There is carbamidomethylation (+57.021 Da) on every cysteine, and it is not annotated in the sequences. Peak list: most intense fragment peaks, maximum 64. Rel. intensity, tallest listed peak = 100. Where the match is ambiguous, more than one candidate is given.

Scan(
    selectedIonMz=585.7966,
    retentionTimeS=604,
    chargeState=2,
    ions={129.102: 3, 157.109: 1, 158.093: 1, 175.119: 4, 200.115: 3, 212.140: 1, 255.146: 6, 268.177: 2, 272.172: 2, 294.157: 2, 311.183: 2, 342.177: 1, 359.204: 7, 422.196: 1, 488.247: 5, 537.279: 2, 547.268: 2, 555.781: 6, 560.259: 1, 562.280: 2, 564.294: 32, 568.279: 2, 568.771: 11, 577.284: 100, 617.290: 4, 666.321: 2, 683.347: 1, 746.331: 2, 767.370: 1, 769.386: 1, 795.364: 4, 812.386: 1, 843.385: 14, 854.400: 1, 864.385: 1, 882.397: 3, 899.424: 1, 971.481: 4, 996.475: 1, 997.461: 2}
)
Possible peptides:
* (+43.01)-RKPEEESPR - 99%
Mods: carbamylation on the N-terminus | Error: -0.2 ppm | Share of listed intensity explained: 71% | Cleavages seen: 8 of 8 | Measured neutral mass: 1169.579 Da | Order not fixed by the main ion series: none
Matched peaks:
y1 175.119
y2 272.172
y3 359.204
y4 488.247
y5 617.290
y6 746.331
y7 843.385
y7++ 422.196
y8 971.481
b1 200.115
b5 683.347
b5++ 342.177
b6 812.386
b7 899.424
b8 996.475
y1-H2O 157.109
y1-NH3 158.093
y2-NH3 255.146
b2-NH3 311.183
b4-NH3 537.279
b5-NH3 666.321
b6-NH3 795.364
b7-NH3 882.397
p-NH3++ 577.284

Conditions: The sample derives from Homo sapiens. The sample: clinical group: histologically normal; time: adult; material: CD4+ T cells; extract: basic reversed-phase peptide fractionation; method: basic reversed-phase fractionation, LTQ Orbitrap Elite; fraction: 17. Peptides were generated by digestion with trypsin. Which fragmentation method? HCD.